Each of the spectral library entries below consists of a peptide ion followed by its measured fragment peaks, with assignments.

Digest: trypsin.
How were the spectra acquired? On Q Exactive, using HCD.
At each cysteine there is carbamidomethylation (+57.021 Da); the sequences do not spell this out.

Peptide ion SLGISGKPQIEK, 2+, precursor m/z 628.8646
120.081 | 22.8
129.103 | 70.7 (y1-H2O)
130.087 | 25.4 (y1-NH3)
130.095 | 6.7
136.075 | 14.2
143.118 | 48.8
147.113 | 46.1 (y1)
157.098 | 21.3
157.133 | 6.7
158.092 | 7.0
159.091 | 11.1
159.113 | 49.8
171.113 | 22.3
173.129 | 100.0 (a2)
175.119 | 67.8
183.149 | 23.3
185.128 | 8.0
187.107 | 24.4
201.124 | 45.4 (b2)
205.099 | 15.3
211.144 | 40.2
226.117 | 16.3
233.095 | 9.6
235.108 | 14.6
240.133 | 12.3 (b3-H2O)
244.165 | 7.0
258.145 | 65.1 (b3)
260.195 | 10.9
273.154 | 9.1 (internal SGK)
276.154 | 6.5 (y2)
283.139 | 6.7
290.146 | 19.9
294.180 | 8.7
302.133 | 7.1
324.229 | 23.3
339.199 | 12.6
341.217 | 8.9
343.232 | 8.6
361.218 | 7.1
384.187 | 6.7
389.239 | 8.7 (y3)
395.265 | 23.8
432.253 | 15.2
443.749 | 11.0 (y8++)
455.207 | 7.1
468.246 | 8.8 (internal PQIE)
482.296 | 9.4
528.803 | 7.0 (y10++)
529.306 | 7.3 (y10++ iso1)
569.303 | 12.7
611.341 | 19.1
612.295 | 7.6
614.351 | 46.8 (y5)
626.340 | 19.1
683.361 | 63.7
684.355 | 13.2
799.457 | 11.0
869.433 | 26.1
886.500 | 43.8 (y8)
956.476 | 21.5
1026.511 | 10.2
1056.611 | 18.6 (y10)
1057.596 | 14.0
1071.498 | 30.3
Confidence in the match: 0.99

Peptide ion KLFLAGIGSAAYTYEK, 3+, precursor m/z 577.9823
120.081 | 100.0 (immonium F)
129.103 | 61.5 (y1-H2O)
130.086 | 23.1 (y1-NH3)
131.082 | 9.3
136.076 | 95.5 (immonium Y)
141.102 | 12.0
143.118 | 20.3 (internal GI-CO)
147.113 | 34.3 (y1)
155.118 | 8.5
157.135 | 7.4 (internal LA-CO)
169.134 | 11.4
171.113 | 8.0 (internal GI)
173.092 | 6.3
173.129 | 20.9
175.119 | 22.6
183.114 | 13.0
185.130 | 7.8 (internal LA)
187.144 | 6.2
197.129 | 15.4
197.165 | 6.2
198.088 | 11.4
199.181 | 11.0
200.140 | 30.9
201.124 | 18.3
207.113 | 20.4 (internal AY-CO)
209.095 | 6.1
212.102 | 7.0
217.098 | 6.6
226.119 | 7.2
227.175 | 6.2
228.134 | 12.1 (internal GIG)
233.165 | 13.9 (internal LF-CO)
235.107 | 6.7 (internal AY)
237.124 | 9.7 (internal YT-CO)
247.109 | 9.6 (internal YT-H2O)
249.160 | 8.4
258.145 | 16.2 (y2-H2O)
261.160 | 10.9 (internal LF)
265.119 | 19.7 (internal YT)
276.156 | 11.6 (y2)
307.144 | 9.0
343.208 | 11.8
348.190 | 15.2
350.145 | 6.1
355.071 | 6.3
394.160 | 7.7 (internal TYE)
416.774 | 6.8
439.217 | 26.3 (y3)
461.275 | 6.7
540.263 | 28.3 (y4)
573.378 | 6.6 (b5)
582.263 | 7.8
584.352 | 24.9
602.401 | 8.2 (a6)
630.398 | 42.4 (b6)
636.414 | 10.5
687.416 | 6.1
697.438 | 16.7
703.330 | 24.9 (y5)
752.372 | 15.7
774.369 | 22.9 (y6)
845.408 | 11.6 (y7)
989.458 | 6.5 (y9)
990.459 | 10.1
Confidence in the match: 0.99